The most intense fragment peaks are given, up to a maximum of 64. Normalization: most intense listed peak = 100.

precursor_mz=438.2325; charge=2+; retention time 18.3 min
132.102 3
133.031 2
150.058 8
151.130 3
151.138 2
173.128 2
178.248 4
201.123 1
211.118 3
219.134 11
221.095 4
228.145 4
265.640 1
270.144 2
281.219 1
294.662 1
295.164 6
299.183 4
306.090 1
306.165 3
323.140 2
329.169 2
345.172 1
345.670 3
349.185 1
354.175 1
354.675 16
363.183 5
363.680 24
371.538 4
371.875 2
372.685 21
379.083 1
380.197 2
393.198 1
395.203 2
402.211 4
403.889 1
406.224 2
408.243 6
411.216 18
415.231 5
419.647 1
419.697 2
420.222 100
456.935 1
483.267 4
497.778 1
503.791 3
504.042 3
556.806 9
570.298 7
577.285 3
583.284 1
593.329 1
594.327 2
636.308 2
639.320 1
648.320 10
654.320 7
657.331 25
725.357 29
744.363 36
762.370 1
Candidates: {"ARAPSSSSL": "99%"}
Mods: none
Elemental formula: C35H62N12O14
Monoisotopic mass: 874.4508 Da
Precursor error: -0.5 ppm
Share of listed intensity explained: 37%
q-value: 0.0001
Residues the ladder does not order: A1-R2, P4-S5
Matched peaks: {"132.102": "y(1)+", "201.123": "y(2)-H2O+", "211.118": "b(2)-NH3+", "219.134": "y(2)+", "228.145": "b(2)+", "299.183": "b(3)+", "306.165": "y(3)+", "329.169": "b(7)++", "363.680": "b(8)-H2O++", "372.685": "b(8)++", "393.198": "y(4)+", "483.267": "b(5)+", "570.298": "b(6)+", "577.285": "y(6)+", "639.320": "b(7)-H2O+", "648.320": "y(7)+", "657.331": "b(7)+", "744.363": "b(8)+"}

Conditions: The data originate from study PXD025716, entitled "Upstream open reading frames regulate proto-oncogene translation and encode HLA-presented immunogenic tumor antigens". Biological source: Homo sapiens. Sample preparation did not include digestion with a protease. Peptides were fragmented with CID.